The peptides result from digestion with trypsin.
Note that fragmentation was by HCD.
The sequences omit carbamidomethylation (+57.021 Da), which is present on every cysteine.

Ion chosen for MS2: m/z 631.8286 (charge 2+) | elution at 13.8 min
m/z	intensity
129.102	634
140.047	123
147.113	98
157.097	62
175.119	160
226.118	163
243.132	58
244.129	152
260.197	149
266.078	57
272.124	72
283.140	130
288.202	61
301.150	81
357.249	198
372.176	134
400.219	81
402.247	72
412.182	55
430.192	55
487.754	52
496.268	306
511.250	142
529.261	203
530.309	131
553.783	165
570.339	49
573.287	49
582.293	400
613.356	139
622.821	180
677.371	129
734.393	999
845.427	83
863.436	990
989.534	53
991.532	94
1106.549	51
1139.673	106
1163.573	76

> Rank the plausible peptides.
VGDKEGFQNLR
Confidence in the match: 99%

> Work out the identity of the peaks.
175.119: y(1); 288.202: y(2); 402.247: y(3); 530.309: y(4); 677.371: y(5); 734.393: y(6); 863.436: y(7); 991.532: y(8); 496.268: y(8)(2+); 1106.549: y(9); 553.783: y(9)(2+); 1163.573: y(10); 582.293: y(10)(2+); 157.097: b(2); 272.124: b(3); 400.219: b(4); 529.261: b(5); 845.427: y(7)-H2O; 487.754: y(8)-NH3(2+); 573.287: y(10)-H2O(2+); 511.250: b(5)-H2O; 129.102: a(2); 244.129: a(3); 622.821: parent-H2O(2+); 301.150: internal GDK; 430.192: internal GDKE